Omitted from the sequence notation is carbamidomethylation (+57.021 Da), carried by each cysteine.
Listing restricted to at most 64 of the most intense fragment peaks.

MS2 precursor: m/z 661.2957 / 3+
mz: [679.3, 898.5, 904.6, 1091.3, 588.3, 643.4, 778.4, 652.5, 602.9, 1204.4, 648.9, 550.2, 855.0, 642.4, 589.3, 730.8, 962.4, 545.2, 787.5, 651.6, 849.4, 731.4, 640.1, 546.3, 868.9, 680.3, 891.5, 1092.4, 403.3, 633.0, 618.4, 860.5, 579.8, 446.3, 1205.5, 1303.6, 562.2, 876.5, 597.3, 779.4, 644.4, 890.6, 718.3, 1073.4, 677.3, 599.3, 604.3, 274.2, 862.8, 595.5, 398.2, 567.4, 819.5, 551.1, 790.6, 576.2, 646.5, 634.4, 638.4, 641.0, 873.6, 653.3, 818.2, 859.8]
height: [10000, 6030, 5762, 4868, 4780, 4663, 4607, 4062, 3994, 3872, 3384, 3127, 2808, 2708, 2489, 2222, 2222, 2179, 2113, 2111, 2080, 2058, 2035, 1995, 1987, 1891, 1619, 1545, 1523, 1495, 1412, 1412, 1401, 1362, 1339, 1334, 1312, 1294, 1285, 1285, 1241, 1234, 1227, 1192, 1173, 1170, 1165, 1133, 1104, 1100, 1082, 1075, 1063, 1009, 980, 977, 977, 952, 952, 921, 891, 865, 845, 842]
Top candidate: ADASDEEMLELVEM(+15.99)EVR [confident, 99%]
PTMs: oxidation on M14
Theoretical neutral mass: 1980.8656 Da
Share of listed intensity explained: 60%
Bonds covered: 13 of 16
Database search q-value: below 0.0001
Fragment assignments: {"274.2": "y2", "403.3": "y3", "446.3": "y7(2+)", "550.2": "y4", "551.1": "y4 iso1", "567.4": "y9(2+)", "602.9": "b11(2+)", "633.0": "y10(2+)", "643.4": "b12-H2O(2+)", "652.5": "b12(2+)", "679.3": "y5", "680.3": "y5 iso1", "718.3": "b7", "778.4": "y6", "779.4": "y6 iso1", "790.6": "b14(2+)", "819.5": "y13(2+)", "849.4": "b8", "855.0": "b15(2+)", "862.8": "y14(2+)", "891.5": "y7", "898.5": "y15(2+)", "904.6": "b16(2+)", "962.4": "b9", "1073.4": "b10-H2O", "1091.3": "b10", "1092.4": "b10 iso1", "1204.4": "b11", "1205.5": "b11 iso1", "1303.6": "b12"}

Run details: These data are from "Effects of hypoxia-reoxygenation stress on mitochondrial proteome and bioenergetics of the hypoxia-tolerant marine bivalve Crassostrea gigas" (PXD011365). Species of origin: Magallana gigas. Sample details: material: gill mitochondria; extract: phosphoprotein-enriched mitochondrial proteins. The peptides come from proteins digested with trypsin. Low-resolution MS/MS; allow 0.5 m/z on fragment masses.